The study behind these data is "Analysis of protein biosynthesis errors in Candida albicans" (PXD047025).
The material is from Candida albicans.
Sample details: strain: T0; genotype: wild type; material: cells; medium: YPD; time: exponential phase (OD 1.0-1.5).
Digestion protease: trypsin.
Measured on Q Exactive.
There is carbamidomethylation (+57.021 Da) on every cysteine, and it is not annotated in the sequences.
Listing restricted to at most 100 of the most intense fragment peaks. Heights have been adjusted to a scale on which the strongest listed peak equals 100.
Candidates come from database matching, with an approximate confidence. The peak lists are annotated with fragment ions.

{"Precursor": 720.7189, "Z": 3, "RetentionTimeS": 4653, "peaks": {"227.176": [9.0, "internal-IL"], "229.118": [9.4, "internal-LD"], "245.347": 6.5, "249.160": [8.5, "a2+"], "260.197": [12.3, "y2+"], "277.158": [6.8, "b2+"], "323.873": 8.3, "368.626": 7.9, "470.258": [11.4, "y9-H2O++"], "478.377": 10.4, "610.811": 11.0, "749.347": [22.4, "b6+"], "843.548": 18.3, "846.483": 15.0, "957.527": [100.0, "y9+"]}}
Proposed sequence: YIQTDQILDIPEGVTVDIK
Chance of being right: 60%
Observed mass: 2159.135 Da